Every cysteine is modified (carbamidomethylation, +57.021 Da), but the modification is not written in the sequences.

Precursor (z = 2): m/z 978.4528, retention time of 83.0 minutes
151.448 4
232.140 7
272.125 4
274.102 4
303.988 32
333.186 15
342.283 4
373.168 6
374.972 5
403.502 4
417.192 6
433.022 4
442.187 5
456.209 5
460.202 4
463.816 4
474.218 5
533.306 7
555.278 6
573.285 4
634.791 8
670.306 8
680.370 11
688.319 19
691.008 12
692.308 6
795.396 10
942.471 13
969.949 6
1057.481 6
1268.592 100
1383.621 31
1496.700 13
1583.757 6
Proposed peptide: VGDTSLDPNDFDFTVTGR, 99%
Chemical formula: C84H126N22O32
Backbone bonds with an ion: 12 of 17
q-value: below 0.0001
From protein: Methyl-CpG-binding protein 2 (MECP2, A0AAA9TXS8)
Location: 201-218
Taxon: Bos taurus
Neutral mass: 1954.891 Da
Residues whose order the peaks leave open: V1-D3, P8-N9, T14-V15, G17-R18
Fragment matches:
151.448 4 unassigned
232.140 7 y2
272.125 4 b3
274.102 4 int(GDT)
303.988 32 unassigned
333.186 15 y3
342.283 4 unassigned
373.168 6 b4
374.972 5 unassigned
403.502 4 unassigned
417.192 6 unassigned
433.022 4 unassigned
442.187 5 b5-18
456.209 5 unassigned
460.202 4 b5
463.816 4 unassigned
474.218 5 unassigned
533.306 7 y5
555.278 6 b6-18
573.285 4 b6
634.791 8 y11(2+)
670.306 8 b7-18
680.370 11 y6
688.319 19 b7
691.008 12 unassigned
692.308 6 y12(2+)
795.396 10 y7
942.471 13 y8
969.949 6 precursor-17(2+)
1057.481 6 y9
1268.592 100 y11
1383.621 31 y12
1496.700 13 y13
1583.757 6 y14

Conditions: Biological source: Bos taurus. Conditions of this sample: material: hypothalamic arcuate nucleus. The enzyme used for digestion was trypsin. Mass spectrometer Q Exactive HF, fragmentation HCD.